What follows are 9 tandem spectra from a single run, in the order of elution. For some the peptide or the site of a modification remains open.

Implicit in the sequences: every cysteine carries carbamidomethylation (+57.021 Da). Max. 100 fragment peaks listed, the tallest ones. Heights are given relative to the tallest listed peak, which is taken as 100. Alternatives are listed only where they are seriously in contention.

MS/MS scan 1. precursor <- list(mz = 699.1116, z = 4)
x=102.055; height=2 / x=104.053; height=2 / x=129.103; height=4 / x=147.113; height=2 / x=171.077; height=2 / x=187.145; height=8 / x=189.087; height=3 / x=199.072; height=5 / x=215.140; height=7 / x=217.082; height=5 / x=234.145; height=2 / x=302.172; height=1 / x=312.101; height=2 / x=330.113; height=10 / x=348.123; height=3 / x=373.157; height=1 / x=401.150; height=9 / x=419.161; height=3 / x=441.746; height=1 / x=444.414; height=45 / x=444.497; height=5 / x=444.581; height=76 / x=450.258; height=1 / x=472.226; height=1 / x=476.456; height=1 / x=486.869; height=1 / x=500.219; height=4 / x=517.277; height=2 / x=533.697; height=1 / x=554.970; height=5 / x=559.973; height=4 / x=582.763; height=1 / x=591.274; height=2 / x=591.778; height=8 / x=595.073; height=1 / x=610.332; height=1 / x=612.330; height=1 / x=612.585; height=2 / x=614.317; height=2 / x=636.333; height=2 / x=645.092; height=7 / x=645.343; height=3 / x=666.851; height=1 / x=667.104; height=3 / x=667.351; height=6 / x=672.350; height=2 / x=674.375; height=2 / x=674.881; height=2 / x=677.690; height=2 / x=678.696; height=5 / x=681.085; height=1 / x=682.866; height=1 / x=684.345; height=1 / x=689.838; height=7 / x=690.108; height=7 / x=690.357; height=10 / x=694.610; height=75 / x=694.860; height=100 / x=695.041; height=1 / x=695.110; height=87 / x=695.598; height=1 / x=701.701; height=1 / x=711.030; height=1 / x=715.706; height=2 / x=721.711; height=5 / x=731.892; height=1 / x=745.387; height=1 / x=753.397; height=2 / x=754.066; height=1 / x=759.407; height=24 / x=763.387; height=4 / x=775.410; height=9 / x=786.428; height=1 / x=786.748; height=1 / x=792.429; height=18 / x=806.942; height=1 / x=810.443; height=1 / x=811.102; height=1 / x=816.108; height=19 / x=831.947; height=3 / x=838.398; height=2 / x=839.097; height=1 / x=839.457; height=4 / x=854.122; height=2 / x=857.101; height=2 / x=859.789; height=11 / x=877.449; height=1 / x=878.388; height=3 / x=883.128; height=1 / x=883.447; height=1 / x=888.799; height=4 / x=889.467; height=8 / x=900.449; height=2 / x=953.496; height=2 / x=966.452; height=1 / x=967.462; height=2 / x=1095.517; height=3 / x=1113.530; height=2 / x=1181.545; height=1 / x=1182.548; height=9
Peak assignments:
y1 +K	147.113
y2 +S	234.145
y7	763.387
y11++	610.332
y12++ +K	674.375
y13++ +D	731.892
y14++ +S	775.410
y14+++	517.277
y15++ +I	831.947
y15+++	554.970
y16++ +D	889.467
y17++ +Q	953.496
y18+++ +K	678.696
y19+++ +E	721.711
y20+++ +L	759.407
y21+++ +V	792.429
y22+++ +A	816.108
y22++++	612.330
y23+++ +M	859.789
y23++++	645.092
y24+++ +S	888.799
y24++++	666.851
b2 +ES	217.082
b3 +M	348.123
b4 +A	419.161
b18+++	677.690
y1-H2O	129.103
b2-H2O	199.072
b3-H2O	330.113
b4-H2O	401.150
b5-H2O	500.219
b10-H2O	1113.530
a1	102.055
a2	189.087
parent-H2O++++	694.610
parent-NH3++++	694.860
immonium M	104.053
y22++++ iso1	612.585
y23++++ iso1	645.343
y24++++ iso1	667.104
y24++++ iso2	667.351
y12++ iso1	674.881
parent-NH3++++ iso1	695.110
Candidate peptides:
1. ESMAVLEKQDISDKKAEKATEEVSK	99%
Chemical formula: C117H201N31O45S
Calculated monoisotopic mass: 2792.4114 Da
Precursor mass error: +2.1 ppm
Share of listed intensity explained: 65%
Species: Homo sapiens

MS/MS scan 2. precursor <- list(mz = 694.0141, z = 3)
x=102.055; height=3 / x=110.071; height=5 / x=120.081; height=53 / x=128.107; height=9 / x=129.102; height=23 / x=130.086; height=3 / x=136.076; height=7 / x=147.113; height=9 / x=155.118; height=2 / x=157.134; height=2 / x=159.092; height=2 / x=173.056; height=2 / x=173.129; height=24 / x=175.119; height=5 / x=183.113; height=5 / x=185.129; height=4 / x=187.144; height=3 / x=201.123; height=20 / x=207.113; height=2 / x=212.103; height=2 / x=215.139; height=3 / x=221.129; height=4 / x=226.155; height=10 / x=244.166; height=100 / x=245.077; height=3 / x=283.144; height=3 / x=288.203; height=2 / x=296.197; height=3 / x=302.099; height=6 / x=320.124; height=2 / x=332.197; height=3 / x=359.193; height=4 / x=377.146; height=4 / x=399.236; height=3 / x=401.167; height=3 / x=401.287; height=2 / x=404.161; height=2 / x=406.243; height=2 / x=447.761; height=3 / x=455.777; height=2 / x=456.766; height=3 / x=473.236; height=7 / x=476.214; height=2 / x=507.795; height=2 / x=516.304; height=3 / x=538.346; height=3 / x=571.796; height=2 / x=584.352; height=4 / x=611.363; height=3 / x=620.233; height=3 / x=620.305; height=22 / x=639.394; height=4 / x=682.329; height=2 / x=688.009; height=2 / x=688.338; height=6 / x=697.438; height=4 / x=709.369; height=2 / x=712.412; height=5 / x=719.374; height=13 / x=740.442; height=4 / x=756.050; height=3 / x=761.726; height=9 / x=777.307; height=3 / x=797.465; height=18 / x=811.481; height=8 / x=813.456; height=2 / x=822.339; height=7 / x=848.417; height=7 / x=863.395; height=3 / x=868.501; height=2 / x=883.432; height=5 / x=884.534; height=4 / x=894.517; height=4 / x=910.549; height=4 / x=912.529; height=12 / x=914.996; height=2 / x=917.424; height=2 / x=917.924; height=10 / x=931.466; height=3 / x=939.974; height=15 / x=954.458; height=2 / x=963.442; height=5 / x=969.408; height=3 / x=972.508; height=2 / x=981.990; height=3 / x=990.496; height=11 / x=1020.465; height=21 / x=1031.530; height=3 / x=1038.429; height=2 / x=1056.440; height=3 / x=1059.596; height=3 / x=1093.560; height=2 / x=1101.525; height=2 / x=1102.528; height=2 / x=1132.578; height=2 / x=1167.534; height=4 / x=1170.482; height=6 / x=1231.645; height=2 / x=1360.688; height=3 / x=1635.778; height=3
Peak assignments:
y1 +K	147.113
y2 +P	244.166
y3 +D	359.193
y4 +N	473.236
y5 +F	620.305
y6 +V	719.374
y7 +E	848.417
y8 +D	963.442
y9 +G	1020.465
y10 +F	1167.534
y15++	883.432
y16++ +L	939.974
y17++ +T	990.496
b2 +VT	201.123
b5 +LNR	584.352
b6 +L	697.438
b7 +N	811.481
b7++	406.243
b8 +T	912.529
b8++	456.766
b9 +F	1059.596
b11 +GD	1231.645
b12 +E	1360.688
y1-H2O	129.102
y1-NH3	130.086
y2-H2O	226.155
y16-NH3++	931.466
y17-NH3++	981.990
b2-H2O	183.113
b3-H2O	296.197
b8-H2O	894.517
b8-H2O++	447.761
a2	173.129
a8	884.534
parent-NH3+++	688.009
int. GD	173.056
int. TL-CO	187.144
int. TL	215.139
int. DE	245.077
int. GDE	302.099
int. FGD	320.124
int. FND	377.146
int. GDEV	401.167
int. VFND	476.214
immonium E	102.055
immonium F	120.081
parent-NH3+++ iso1	688.338
Candidate peptides:
1. VTLNRLNTFGDEVFNDPK at M+1	90%
Chemical formula: C92H143N25O30
Calculated monoisotopic mass: 2078.0433 Da
Share of listed intensity explained: 71%
Species: Homo sapiens

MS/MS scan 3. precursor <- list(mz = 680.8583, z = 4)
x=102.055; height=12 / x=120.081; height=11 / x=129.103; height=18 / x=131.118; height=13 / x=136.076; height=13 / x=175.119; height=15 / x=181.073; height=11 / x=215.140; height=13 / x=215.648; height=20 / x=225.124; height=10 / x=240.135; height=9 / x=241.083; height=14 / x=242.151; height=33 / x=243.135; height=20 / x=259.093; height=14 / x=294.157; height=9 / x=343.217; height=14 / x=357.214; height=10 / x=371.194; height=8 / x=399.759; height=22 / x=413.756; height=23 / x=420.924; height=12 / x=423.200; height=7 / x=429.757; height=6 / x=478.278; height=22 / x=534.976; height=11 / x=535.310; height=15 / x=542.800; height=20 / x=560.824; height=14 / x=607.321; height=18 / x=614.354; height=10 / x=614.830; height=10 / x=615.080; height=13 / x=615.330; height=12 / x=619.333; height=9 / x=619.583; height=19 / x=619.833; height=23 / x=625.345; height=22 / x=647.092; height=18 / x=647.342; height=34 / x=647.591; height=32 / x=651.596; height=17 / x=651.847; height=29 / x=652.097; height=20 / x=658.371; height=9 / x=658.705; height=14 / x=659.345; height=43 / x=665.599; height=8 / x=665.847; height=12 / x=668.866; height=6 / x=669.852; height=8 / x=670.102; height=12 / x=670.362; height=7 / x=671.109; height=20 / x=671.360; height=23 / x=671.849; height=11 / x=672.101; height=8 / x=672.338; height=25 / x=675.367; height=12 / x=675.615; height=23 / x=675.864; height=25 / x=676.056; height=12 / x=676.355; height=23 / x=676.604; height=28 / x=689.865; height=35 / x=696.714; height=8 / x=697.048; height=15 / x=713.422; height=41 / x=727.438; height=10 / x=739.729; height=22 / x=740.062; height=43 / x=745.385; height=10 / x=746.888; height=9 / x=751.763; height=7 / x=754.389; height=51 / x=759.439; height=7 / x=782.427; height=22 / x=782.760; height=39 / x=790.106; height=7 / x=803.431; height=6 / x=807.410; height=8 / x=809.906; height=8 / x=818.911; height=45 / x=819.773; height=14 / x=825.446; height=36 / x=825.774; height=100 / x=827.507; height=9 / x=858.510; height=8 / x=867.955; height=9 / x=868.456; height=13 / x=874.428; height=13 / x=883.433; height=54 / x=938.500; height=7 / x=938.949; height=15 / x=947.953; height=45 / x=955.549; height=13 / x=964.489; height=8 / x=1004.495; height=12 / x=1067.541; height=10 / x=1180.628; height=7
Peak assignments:
y1 +R	175.119
y6	759.439
y7 +V	858.510
y7++	429.757
y9++ +YV	560.824
y10++ +E	625.345
y11++ +E	689.865
y12++ +E	754.389
y13++ +E	818.911
y14++ +E	883.433
y15++ +E	947.953
y16++ +L	1004.495
b2++ +KK	129.103
b5 +VEE	614.354
b6 +V	713.422
b6++	357.214
b7++ +L	413.756
b8 +E	955.549
b8++	478.278
b9++ +E	542.800
b10++ +E	607.321
b11++ +E	671.849
y12-H2O++	745.385
y13-H2O++	809.906
y14-H2O++	874.428
y15-H2O++	938.949
parent-H2O++++	676.355
parent-NH3++++	676.604
immonium E	102.055
immonium Y	136.076
Candidate peptides:
1. KKVEEVLEEEEEEYVVEKVLDR	99%
Chemical formula: C119H194N28O44
Calculated monoisotopic mass: 2719.3804 Da
Precursor mass error: +8.7 ppm
Share of listed intensity explained: 35%
Species: Homo sapiens

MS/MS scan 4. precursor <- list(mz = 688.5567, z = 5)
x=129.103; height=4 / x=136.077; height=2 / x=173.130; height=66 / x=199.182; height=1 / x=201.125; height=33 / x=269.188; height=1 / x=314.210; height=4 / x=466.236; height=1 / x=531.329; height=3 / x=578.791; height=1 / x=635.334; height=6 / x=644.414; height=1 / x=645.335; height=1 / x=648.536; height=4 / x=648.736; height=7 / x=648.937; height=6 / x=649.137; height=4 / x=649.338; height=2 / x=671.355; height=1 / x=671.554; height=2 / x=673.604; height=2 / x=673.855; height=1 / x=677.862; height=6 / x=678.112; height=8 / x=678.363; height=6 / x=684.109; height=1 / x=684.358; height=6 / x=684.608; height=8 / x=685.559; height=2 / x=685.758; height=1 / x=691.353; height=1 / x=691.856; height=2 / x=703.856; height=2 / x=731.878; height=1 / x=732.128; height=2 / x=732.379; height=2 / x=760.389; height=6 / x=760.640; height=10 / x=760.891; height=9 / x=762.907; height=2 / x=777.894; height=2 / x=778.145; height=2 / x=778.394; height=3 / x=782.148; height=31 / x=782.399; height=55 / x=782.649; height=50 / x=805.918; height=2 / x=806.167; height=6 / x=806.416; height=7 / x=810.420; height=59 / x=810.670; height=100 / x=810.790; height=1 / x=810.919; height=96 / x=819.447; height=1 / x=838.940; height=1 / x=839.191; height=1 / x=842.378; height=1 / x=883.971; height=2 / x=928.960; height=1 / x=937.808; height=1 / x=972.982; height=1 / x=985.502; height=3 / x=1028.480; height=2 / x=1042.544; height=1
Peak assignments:
y4	466.236
y7 +NFD	842.378
y9 +SV	1028.480
y10++ +K	578.791
y11++ +L	635.334
y24+++	937.808
y28^5	648.536
b2 +SL	201.125
b3 +L	314.210
y1-H2O	129.103
a2	173.130
y28^5 iso1	648.736
y28^5 iso2	648.937
y28^5 iso3	649.137
Candidate peptides:
1. SLLSNLDEVKKEREGLENDLKSVNFDMTSK	90%
Chemical formula: C146H244N40O53S
Calculated monoisotopic mass: 3437.7348 Da
Precursor mass error: +3.6 ppm
Share of listed intensity explained: 21%
Species: Homo sapiens

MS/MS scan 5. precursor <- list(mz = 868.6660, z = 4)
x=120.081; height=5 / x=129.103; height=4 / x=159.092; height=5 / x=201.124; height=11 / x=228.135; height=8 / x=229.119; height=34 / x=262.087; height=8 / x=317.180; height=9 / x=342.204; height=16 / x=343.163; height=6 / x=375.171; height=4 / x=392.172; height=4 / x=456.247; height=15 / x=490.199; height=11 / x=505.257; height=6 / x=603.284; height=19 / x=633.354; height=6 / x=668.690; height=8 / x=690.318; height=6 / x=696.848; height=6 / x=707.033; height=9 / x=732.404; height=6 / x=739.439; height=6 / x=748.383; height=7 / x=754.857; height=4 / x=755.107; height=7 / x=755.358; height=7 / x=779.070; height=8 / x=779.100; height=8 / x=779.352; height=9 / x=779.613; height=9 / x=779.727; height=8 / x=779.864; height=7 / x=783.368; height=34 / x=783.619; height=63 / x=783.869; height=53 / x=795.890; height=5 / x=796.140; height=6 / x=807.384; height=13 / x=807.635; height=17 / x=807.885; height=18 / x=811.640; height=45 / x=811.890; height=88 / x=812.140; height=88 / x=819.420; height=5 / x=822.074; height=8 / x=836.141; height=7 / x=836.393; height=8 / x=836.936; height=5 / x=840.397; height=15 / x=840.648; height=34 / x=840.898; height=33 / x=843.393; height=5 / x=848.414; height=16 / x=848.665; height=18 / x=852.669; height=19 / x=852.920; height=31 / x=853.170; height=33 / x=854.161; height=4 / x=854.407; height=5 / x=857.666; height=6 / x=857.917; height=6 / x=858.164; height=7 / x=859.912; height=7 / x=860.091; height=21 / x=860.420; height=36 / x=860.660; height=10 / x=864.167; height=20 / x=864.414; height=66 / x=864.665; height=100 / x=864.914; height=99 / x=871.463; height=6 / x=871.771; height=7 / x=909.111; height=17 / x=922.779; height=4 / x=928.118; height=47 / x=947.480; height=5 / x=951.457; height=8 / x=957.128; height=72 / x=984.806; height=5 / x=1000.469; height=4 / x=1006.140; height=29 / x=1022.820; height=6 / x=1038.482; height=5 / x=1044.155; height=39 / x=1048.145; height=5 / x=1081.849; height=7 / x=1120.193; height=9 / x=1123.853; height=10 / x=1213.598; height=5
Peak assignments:
y3 +GCR	392.172
y4 +L	505.257
y5 +K	633.354
y5++	317.180
y6 +D	748.383
y7 +A	819.420
y8 +Q	947.480
y17+++	668.690
y18+++ +D	707.033
y21+++ +ETD	822.074
y22+++ +N	860.091
y23+++ +F	909.111
y24+++ +G	928.118
y25+++ +S	957.128
y26+++ +M[+15.9949]	1006.140
y27+++ +N	1044.155
y27++++	783.368
y28+++ +I	1081.849
y28++++	811.640
y29+++ +D	1120.193
y29++++	840.397
b2 +ID	229.119
b3 +I	342.204
b4 +N	456.247
b5 +M[+15.9949]	603.284
b6 +S	690.318
a2	201.124
parent-CH4SO++++	852.669
parent-H2O++++	864.167
parent-NH3++++	864.414
int. DIN	343.163
int. INM[+15.9949]	375.171
int. DINM[+15.9949]	490.199
immonium F	120.081
y27++++ iso1	783.619
y27++++ iso2	783.869
y28++++ iso1	811.890
y28++++ iso2	812.140
y29++++ iso1	840.648
y29++++ iso2	840.898
parent-CH4SO++++ iso1	852.920
parent-CH4SO++++ iso2	853.170
y22+++ iso1	860.420
parent-NH3++++ iso1	864.665
parent-NH3++++ iso2	864.914
Candidate peptides:
1. IDINM[+15.9949]SGFNETDDLKRAESMLQQADKLGCR	60%
2. IDINMSGFNETDDLKRAESM[+15.9949]LQQADKLGCR	40%
The peaks do not settle the modification site.
Species: Homo sapiens

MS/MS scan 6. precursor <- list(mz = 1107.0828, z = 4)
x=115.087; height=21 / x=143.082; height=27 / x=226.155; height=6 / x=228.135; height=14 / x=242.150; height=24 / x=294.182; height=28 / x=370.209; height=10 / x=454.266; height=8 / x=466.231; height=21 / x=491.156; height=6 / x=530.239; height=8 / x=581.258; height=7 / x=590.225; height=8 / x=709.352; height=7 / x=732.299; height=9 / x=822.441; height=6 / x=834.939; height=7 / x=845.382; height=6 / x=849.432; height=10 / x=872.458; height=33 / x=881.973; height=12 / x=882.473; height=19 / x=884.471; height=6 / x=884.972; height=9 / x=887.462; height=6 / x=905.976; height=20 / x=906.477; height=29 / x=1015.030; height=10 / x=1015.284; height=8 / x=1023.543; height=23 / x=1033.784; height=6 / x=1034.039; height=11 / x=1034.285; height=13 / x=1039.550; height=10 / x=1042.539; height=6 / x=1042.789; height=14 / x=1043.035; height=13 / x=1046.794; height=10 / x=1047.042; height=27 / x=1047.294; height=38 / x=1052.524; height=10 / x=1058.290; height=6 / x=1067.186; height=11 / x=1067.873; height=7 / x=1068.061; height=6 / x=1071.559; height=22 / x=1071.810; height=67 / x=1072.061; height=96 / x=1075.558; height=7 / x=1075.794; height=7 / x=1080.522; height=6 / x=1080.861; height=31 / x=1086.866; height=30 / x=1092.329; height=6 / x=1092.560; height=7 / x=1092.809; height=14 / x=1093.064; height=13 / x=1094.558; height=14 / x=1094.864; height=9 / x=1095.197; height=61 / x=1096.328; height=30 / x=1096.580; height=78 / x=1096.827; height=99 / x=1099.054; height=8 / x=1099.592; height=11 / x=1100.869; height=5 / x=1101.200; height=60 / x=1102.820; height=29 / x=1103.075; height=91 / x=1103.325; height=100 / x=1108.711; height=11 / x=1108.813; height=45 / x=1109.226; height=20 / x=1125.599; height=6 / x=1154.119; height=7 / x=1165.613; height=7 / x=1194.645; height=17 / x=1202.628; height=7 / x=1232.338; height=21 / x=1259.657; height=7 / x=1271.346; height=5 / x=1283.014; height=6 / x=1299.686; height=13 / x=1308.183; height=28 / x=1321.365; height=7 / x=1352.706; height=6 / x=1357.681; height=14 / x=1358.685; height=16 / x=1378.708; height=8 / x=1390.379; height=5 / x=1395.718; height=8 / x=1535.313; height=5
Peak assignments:
y2 +FK	294.182
y4 +GD	466.231
y5 +D	581.258
y6 +K	709.352
y7 +I	822.441
y9 +TE	1052.524
y10 +I	1165.613
y15++	881.973
y22++	1259.657
y23++ +P	1308.183
y23+++	872.458
y27+++	1023.543
y36+++	1352.706
y37++++ +Q	1046.794
y38++++ +V	1071.559
b1 +[+43.0058]-V	143.082
b2 +V	242.150
b3 +Q	370.209
b4 +C	530.239
b6 +SD	732.299
b7 +L	845.382
b12	1357.681
b15++ +PKD	849.432
b16++ +L	905.976
y21-NH3++	1202.628
a1	115.087
parent-NH3++++	1102.820
int. PKDL	454.266
int. QCSD	491.156
y15++ iso1	882.473
b16++ iso1	906.477
y37++++ iso1	1047.042
y37++++ iso2	1047.294
y38++++ iso1	1071.810
y38++++ iso2	1072.061
parent-NH3++++ iso1	1103.075
parent-NH3++++ iso2	1103.325
b12 iso1	1358.685
Candidate peptides:
1. [+43.0058]-VVQCSDLGLDKVPKDLPPDTTLLDLQNNKITEIKDGDFK	99%
Chemical formula: C193H318N50O66S
Calculated monoisotopic mass: 4424.2785 Da
Precursor mass error: +5.3 ppm
Share of listed intensity explained: 51%
Species: Homo sapiens

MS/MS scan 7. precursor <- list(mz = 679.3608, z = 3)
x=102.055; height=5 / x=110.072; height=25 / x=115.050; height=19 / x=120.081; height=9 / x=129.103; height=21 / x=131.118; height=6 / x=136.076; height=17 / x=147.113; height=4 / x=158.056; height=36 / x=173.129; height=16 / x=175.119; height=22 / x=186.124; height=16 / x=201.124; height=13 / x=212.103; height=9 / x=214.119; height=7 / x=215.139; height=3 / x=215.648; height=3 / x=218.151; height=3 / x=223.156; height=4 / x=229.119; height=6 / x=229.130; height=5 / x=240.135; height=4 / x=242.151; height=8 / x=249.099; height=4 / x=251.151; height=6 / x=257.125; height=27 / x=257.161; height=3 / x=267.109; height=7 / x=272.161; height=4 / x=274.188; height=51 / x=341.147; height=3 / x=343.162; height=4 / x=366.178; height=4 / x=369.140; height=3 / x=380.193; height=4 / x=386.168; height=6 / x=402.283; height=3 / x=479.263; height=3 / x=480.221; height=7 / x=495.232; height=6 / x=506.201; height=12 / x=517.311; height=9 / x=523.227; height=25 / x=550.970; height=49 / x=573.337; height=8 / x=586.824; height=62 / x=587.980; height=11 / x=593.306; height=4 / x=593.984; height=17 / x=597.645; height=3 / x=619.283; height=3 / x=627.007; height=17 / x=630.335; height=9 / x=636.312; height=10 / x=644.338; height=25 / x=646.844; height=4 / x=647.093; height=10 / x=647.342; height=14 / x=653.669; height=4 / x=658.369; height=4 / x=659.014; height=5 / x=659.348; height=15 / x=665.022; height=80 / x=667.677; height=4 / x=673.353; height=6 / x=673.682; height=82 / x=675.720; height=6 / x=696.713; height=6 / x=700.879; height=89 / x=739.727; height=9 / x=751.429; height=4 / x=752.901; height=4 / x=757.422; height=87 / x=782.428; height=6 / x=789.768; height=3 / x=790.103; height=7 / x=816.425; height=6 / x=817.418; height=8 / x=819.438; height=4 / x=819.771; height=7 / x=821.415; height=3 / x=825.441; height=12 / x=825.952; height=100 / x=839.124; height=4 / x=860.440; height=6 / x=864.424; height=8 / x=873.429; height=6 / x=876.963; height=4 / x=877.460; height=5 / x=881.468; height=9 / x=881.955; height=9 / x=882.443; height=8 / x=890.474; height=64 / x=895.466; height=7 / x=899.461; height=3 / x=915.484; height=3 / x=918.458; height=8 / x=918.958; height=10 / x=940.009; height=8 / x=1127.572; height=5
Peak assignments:
y1 +R	175.119
y2 +V	274.188
y5 +GIE	573.337
y7 +NE	816.425
y10++ +SLR	586.824
y11++ +D	644.338
y12++ +I	700.879
y13++ +I	757.422
y14++ +H	825.952
y14+++	550.970
y15++ +E	890.474
y15+++	593.984
y16++ +V	940.009
y16+++	627.007
b1 +[+43.0058]-N	158.056
b2 +V	257.125
b3 +E	386.168
b4 +H	523.227
b5 +I	636.312
b7 +ID	864.424
b14++	817.418
y2-NH3	257.161
y15-H2O++	881.468
b3-NH3	369.140
b4-NH3	506.201
b5-NH3	619.283
b15-NH3++	873.429
a2	229.130
a4	495.232
parent-H2O+++	673.353
parent-NH3+++	673.682
int. SL-CO	173.129
int. SL	201.124
int. HI-CO	223.156
int. VE	229.119
int. EH-H2O	249.099
int. HI	251.151
int. EH	267.109
int. VEH	366.178
int. EHI	380.193
int. VEHI	479.263
immonium E	102.055
immonium H	110.072
Candidate peptides:
1. [+43.0058]-NVEHIIDSLRNEGIEVR	99%
Chemical formula: C85H142N28O30
Calculated monoisotopic mass: 2035.0447 Da
Precursor mass error: +7.8 ppm
Share of listed intensity explained: 67%
Species: Homo sapiens

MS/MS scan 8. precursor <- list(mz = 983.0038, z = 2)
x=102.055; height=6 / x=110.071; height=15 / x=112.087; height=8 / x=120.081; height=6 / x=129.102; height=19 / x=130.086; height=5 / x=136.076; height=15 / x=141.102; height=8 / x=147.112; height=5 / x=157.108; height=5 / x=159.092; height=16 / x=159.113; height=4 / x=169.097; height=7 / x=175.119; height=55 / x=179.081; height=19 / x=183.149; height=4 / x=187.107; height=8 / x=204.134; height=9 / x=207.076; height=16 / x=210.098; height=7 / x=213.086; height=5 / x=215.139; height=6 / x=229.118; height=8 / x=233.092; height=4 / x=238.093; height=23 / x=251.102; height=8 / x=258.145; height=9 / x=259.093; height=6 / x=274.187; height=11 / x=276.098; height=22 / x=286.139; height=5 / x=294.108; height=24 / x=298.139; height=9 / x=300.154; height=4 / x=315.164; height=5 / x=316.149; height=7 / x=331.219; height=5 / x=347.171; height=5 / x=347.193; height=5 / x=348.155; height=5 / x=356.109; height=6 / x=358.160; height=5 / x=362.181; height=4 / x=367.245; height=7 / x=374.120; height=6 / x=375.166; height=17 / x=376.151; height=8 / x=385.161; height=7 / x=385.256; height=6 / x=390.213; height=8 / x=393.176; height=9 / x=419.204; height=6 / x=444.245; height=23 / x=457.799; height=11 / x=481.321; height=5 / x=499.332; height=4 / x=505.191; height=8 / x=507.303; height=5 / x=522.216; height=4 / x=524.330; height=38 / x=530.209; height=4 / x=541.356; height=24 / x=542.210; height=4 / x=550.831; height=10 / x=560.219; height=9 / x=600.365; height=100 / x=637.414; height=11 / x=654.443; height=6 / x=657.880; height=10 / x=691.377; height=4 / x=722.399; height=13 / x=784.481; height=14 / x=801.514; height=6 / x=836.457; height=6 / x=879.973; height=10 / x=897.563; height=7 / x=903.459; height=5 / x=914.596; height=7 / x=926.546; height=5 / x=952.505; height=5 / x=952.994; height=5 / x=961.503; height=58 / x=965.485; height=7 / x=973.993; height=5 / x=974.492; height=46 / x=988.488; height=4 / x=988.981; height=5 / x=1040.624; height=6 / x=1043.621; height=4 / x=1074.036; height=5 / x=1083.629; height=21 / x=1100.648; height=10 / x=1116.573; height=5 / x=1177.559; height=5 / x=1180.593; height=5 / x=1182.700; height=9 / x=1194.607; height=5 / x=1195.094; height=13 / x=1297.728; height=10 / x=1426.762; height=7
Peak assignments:
y1 +R	175.119
y2 +R	331.219
y4 +PI	541.356
y5 +I	654.443
y6 +F	801.514
y7 +L	914.596
y9 +GE	1100.648
y9++	550.831
y10++ +V	600.365
y11++ +D	657.880
y12++ +E	722.399
y14++ +VE	836.457
y15++ +S	879.973
b1 +[+43.0058]-Y	207.076
b2 +S	294.108
b3 +V	393.176
b4 +E	522.216
y1-H2O	157.108
y4-NH3	524.330
y5-NH3	637.414
y6-NH3	784.481
y7-NH3	897.563
y9-NH3	1083.629
y10-NH3	1182.700
y11-NH3	1297.728
y12-NH3	1426.762
b2-H2O	276.098
b3-H2O	375.166
a1	179.081
parent-H2O++	973.993
parent-NH3++	974.492
int. SV-CO	159.113
int. SV-H2O	169.097
int. SV	187.107
int. VE	229.118
int. EE	259.093
int. VGE	286.139
int. SVE-H2O	298.139
int. GEL	300.154
int. SVE	316.149
int. EED-H2O	356.109
int. VEE	358.160
int. PIR	367.245
int. EED	374.120
immonium E	102.055
immonium R-NH3	112.087
immonium F	120.081
immonium Y	136.076
Candidate peptides:
1. [+43.0058]-YSVEEDVGELFIPIRR	99%
Chemical formula: C88H137N23O28
Calculated monoisotopic mass: 1964.0003 Da
Precursor mass error: -3.7 ppm
Share of listed intensity explained: 60%
Species: Homo sapiens

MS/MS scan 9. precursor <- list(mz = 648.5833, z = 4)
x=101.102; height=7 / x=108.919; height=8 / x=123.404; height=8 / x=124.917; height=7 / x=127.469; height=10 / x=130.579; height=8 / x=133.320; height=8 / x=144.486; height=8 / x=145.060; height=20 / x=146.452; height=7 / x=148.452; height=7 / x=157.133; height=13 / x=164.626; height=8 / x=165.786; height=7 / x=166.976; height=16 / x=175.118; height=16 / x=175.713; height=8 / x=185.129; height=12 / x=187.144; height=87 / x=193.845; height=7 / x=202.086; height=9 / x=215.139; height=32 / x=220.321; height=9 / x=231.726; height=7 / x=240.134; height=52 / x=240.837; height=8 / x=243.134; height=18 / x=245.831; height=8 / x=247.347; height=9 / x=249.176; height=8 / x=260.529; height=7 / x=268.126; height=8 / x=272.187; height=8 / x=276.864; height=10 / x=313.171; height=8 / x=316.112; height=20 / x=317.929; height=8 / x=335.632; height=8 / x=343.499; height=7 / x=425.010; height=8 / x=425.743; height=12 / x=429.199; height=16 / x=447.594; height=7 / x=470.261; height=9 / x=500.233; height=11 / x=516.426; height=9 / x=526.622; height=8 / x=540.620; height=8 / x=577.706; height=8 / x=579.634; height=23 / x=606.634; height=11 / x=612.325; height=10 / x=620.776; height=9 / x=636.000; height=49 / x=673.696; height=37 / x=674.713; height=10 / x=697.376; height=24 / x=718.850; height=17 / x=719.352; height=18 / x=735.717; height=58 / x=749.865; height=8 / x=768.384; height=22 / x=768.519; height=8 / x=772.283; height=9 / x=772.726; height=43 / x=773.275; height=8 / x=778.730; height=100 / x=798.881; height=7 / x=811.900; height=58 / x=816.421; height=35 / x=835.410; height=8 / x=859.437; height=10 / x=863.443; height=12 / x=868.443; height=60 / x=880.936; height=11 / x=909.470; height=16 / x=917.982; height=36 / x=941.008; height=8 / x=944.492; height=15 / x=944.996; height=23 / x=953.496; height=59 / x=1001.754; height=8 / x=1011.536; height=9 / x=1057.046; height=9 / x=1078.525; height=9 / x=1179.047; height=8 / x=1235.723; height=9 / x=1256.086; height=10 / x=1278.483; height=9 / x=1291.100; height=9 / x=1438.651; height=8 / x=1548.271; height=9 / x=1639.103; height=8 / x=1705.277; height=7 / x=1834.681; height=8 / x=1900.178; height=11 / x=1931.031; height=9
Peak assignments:
y1 +R	175.118
y6++	425.743
y12++	718.850
y13++ +V	768.384
y14++ +S	811.900
y15++ +L	868.443
y16++ +V	917.982
y16+++	612.325
y17++ +A	953.496
y17+++	636.000
y18+++ +I	673.696
y19+++ +A	697.376
y20+++ +D	735.717
y21+++ +E	778.730
y22+++ +I	816.421
b1 +[+43.0058]-T	145.060
y15-H2O++	859.437
y16-NH3++	909.470
y17-H2O++	944.492
b2-H2O	240.134
int. AI-CO	157.133
int. AI	185.129
int. IE-CO	215.139
int. IE	243.134
int. EDA	316.112
int. IEDA	429.199
y12++ iso1	719.352
y17-H2O++ iso1	944.996
Candidate peptides:
1. [+43.0058]-TIEDAIAVLSVAEEAADRHPERR	99%
Chemical formula: C108H179N35O39
Calculated monoisotopic mass: 2590.3099 Da
Precursor mass error: -2.3 ppm
Share of listed intensity explained: 55%
Species: Homo sapiens

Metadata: The sample was sourced from Homo sapiens. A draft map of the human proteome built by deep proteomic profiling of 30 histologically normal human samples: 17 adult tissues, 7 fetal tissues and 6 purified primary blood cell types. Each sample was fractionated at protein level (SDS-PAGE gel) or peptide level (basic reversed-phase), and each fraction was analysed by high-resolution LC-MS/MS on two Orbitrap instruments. Recorded for this sample: clinical group: histologically normal; time: fetal; material: ovary; extract: basic reversed-phase peptide fractionation; method: basic reversed-phase fractionation, LTQ Orbitrap Velos; fraction: 21. Cleaved with trypsin. How were the ions fragmented? By HCD.